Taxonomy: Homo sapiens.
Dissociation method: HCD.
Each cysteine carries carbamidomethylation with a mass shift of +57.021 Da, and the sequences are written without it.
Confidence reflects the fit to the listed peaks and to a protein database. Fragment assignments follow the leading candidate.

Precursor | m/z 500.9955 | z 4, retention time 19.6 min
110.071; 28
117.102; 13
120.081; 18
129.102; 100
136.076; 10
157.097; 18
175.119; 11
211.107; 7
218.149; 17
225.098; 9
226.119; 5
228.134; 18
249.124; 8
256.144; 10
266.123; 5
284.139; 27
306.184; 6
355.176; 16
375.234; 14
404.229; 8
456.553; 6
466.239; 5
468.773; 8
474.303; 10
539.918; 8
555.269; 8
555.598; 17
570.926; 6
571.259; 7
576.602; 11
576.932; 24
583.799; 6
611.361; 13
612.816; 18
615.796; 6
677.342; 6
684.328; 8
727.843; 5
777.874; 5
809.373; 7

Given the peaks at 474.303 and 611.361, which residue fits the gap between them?
Gap: 137.058 | Match: histidine (H) | Residue mass: 137.059

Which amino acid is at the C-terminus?
Arginine [R].

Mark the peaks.
  175.12 y1 +R
  375.23 y3 +SL
  474.30 y4 +V
  611.36 y5 +H
  306.18 y5++
  615.80 y10++
  684.33 y11++ +H
  456.55 y11+++
  727.84 y12++ +S
  809.37 y13++ +Y
  539.92 y13+++
  157.10 b2 +GV
  583.80 y10-CH4SO++
  129.10 a2
  225.10 int. SH
  228.13 int. VQ
  110.07 immonium H
  136.08 immonium Y

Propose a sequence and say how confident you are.
GVVQYSHSQM(+15.99)QEHVSLR
Posterior probability: 99%
Alternatives: n/a

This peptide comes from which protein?
Collagen alpha-1(VI) chain (COL6A1, P12109), residues 661 to 677.

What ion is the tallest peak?
For m/z 129.102, the assignment is a2: the first 2 residues (GV), charge 1+, minus CO.